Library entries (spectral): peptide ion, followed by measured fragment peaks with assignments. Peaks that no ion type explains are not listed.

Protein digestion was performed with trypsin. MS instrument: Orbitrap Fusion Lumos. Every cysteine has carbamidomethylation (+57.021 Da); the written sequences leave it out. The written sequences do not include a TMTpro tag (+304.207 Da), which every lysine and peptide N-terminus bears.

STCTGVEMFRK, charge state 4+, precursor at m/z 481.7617
305.214 44 cleaved tag
364.251 8 a1
377.748 11 y3(2+)
392.246 83 b1
443.268 30 y4(2+)
451.320 61 y1
475.284 37 b2-18
493.294 54 b2
507.788 65 y5(2+)
557.323 30 y6(2+)
585.834 100 y7(2+)
590.393 15 y2-17
625.328 9 a3
636.357 63 y8(2+)
653.323 9 b3
716.372 12 y9(2+)
811.393 7 b5
868.503 6 y4-17
Assignment confidence: confident

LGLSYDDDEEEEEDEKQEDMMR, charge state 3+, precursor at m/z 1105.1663
175.118 20 y1
305.212 27 cleaved tag
306.158 7 y2
390.302 20 a1
418.297 65 b1
437.198 100 y3
475.319 25 b2
552.227 25 y4
560.406 14 a3
588.402 41 b3
621.315 13 y7(2+)
657.422 6 b4-18
675.434 26 b4
681.264 16 y5
685.839 46 y8(2+)
743.349 21 y9(2+)
809.323 17 y6
838.494 11 b5
872.387 10 y11(2+)
936.908 17 y12(2+)
953.522 28 b6
1001.434 10 y13(2+)
1065.957 25 y14(2+)
1068.546 23 b7
1099.496 38 p-17(3+)
1123.465 19 y15(2+)
1180.981 20 y16(2+)
1183.578 29 b8
1241.622 10 y7
1312.605 12 b9
1363.544 22 y19(2+)
1370.663 14 y8
1441.663 11 b10
1448.602 7 y21(2+)
1943.804 10 b14
Assignment confidence: confident

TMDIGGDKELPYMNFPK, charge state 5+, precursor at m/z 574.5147
120.080 23 immonium F
136.075 3 immonium Y
230.077 4 internal GGD
233.128 17 internal PY-28
246.090 4 internal MN
261.122 16 internal PY
274.689 27 y2(2+)
305.213 12 cleaved tag
348.224 2 y3(2+)
392.162 5 internal PYM
393.161 2 internal MNF
406.261 16 b1
409.154 2 internal YMN
451.318 36 y1
506.205 12 internal PYMN
509.305 2 a2
537.300 12 b2
548.371 100 y2
562.349 6 internal KE
600.821 4 y7(2+)
605.357 6 internal GDK
652.327 90 b3
653.270 5 internal PYMNF
662.377 8 internal GGDK
695.438 7 y3
713.895 7 b8(2+)
734.397 5 internal GDKE
765.410 13 b4
769.405 3 b9-18(2+)
778.415 36 b9(2+)
809.484 5 y4
822.435 4 b5
825.952 2 b10-18(2+)
834.957 21 b10(2+)
940.518 4 y5
965.013 3 b12(2+)
994.474 3 b7
Assignment confidence: confident

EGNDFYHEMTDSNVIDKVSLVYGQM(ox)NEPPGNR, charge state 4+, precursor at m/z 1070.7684
110.071 28 immonium H
136.075 10 immonium Y
267.109 6 internal HE
434.258 9 b1
443.236 8 y4
523.264 10 y5-17
540.288 100 y5
584.272 50 b7(2+)
648.793 88 b8(2+)
661.424 6 internal IDK
669.331 6 y6
714.315 18 b9(2+)
720.348 43 b4
755.837 6 b10-18(2+)
764.838 16 b10(2+)
783.375 8 y7
822.351 32 b11(2+)
856.864 6 b12-18(2+)
865.870 9 b12(2+)
867.415 42 b5
901.774 18 b18(3+)
913.881 14 b13-18(2+)
922.888 28 b13(2+)
930.786 18 b19(3+)
972.423 22 b14(2+)
1030.478 73 b6
1051.495 14 y10-64
1115.489 8 y10
1137.113 9 y18-64(2+)
1167.534 9 b7
1169.118 6 y18(2+)
1214.554 21 y11-64
1278.549 16 y11
1319.176 7 y21(2+)
1377.632 11 y12
1427.216 7 y23(2+)
1452.233 6 b20(2+)
1460.749 8 y24-64(2+)
1492.741 8 y24(2+)
1513.746 14 y14-64
1557.266 6 y25(2+)
1577.740 9 y14
Assignment confidence: confident